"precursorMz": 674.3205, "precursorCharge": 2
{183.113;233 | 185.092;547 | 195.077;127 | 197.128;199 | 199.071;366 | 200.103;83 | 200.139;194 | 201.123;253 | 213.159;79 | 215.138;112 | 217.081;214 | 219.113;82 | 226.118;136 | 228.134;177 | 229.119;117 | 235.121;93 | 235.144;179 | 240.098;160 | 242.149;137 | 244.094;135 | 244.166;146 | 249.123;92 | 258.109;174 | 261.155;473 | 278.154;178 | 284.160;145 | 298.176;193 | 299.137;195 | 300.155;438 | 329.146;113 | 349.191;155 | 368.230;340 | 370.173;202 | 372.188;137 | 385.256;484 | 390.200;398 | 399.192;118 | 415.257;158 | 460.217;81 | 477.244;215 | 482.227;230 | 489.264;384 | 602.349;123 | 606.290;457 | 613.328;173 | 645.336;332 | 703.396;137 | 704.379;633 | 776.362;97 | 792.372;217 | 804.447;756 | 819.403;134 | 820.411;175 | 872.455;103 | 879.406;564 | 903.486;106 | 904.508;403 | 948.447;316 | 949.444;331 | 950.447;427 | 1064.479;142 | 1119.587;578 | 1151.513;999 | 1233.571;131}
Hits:
* VPSNASWEQAMK	0.99
Cleavages seen: 9 of 11
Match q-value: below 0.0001
Order not shown by the fragments: V1-P2, M11-K12
Peak assignments:
197.128,b2
278.154,y2
284.160,b3
299.137,int. PSN
329.146,int. EQA
349.191,y3
370.173,int. PSNA
460.217,y4-NH3
477.244,y4
606.290,y5
792.372,y6
879.406,y7
950.447,y8
1064.479,y9
1151.513,y10

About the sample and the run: The sample analysed here came from Homo sapiens. Sample conditions: strain: SupT1; material: whole-cell lysate; dataset: whole-cell proteome. Proteins were cut into peptides with trypsin. For these measurements the instrument was Q Exactive. Fragment m/z values are singly charged equivalents where a charge could be assigned, and as recorded otherwise.